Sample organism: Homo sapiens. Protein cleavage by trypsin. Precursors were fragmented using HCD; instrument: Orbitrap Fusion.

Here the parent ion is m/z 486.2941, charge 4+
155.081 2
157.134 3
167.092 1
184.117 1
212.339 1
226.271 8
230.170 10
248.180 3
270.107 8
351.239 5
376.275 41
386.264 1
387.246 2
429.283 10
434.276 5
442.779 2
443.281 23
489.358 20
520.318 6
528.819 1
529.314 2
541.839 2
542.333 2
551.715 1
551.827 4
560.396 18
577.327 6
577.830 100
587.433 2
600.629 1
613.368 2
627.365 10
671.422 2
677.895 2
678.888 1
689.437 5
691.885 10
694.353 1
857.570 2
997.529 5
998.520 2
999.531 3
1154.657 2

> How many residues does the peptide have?
It has 13 residues.

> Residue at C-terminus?
Residue: lysine (K).

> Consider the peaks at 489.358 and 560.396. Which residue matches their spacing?
gap=71.038; residue=alanine (A); residue mass=71.037

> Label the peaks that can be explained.
376.275 y(1) +K[+229.1629], 489.358 y(2) +I, 560.396 y(3) +A, 689.437 y(4) +E, 351.239 b(3)²⁺ +[+229.1629]-K[+229.1629]GG, 443.281 b(5)²⁺ +PS, 520.318 b(7)²⁺ +PG, 1154.657 b(8) +D, 577.830 b(8)²⁺, 627.365 b(9)²⁺ +V, 691.885 b(10)²⁺ +E, 671.422 y(4)-H2O, 434.276 b(5)-H2O²⁺, 155.081 internal-GP, 270.107 internal-PGD, 230.170 tag ion

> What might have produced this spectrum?
[+229.1629]-K[+229.1629]GGPSPGDVEAIK[+229.1629] (confidence 0.99)

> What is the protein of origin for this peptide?
U2 small nuclear ribonucleoprotein A' (SNRPA1, P09661), residues 193 to 205.

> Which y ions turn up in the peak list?
y1, y2, y3 and y4.